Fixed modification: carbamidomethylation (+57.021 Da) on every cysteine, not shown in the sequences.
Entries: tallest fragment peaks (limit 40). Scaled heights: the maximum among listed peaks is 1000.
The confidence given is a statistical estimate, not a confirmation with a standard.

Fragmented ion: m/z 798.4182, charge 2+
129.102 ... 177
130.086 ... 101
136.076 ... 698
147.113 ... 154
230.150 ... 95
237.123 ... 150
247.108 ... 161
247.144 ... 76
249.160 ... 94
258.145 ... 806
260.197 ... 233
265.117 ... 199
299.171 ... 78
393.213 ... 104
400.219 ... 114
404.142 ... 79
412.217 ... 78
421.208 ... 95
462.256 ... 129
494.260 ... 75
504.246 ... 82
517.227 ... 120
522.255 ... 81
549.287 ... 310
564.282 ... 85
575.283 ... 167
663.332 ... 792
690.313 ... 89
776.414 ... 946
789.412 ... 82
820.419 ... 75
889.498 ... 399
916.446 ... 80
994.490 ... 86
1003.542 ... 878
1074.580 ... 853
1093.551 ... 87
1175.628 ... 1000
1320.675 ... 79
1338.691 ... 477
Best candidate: SGIYTANLINSSDIK
Probability correct: 99%
PTMs: none | Chemical formula: C69H114N18O25 | Intensity explained: 93% | Backbone bonds with an ion: 11 of 14 | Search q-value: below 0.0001 | Species: Staphylococcus aureus | Precursor neutral mass: 1594.822 Da | Order not fixed by the main ion series: S1-I3, S12-D13
Marked peaks:
129.102: y1-H2O
130.086: y1-NH3
136.076: immonium Y
147.113: y1
230.150: a3
237.123: int(YT-CO)
247.108: int(YT-H2O)
258.145: b3
260.197: y2
265.117: int(YT)
299.171: int(ANL)
393.213: a4
400.219: int(TANL)
404.142: int(NSSD)
421.208: b4
462.256: y4
494.260: a5
504.246: b5-H2O
522.255: b5
549.287: y5
575.283: b6-H2O
663.332: y6
690.313: b7-NH3
776.414: y7
789.412: parent-H2O++
820.419: b8
889.498: y8
1003.542: y9
1074.580: y10
1175.628: y11
1320.675: y12-H2O
1338.691: y12

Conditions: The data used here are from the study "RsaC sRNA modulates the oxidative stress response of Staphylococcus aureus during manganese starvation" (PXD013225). Taxonomy: Staphylococcus aureus. Experimental condition: material: cytoplasmic proteins; method: label-free nanoLC-MS/MS. Proteolysis was carried out with trypsin.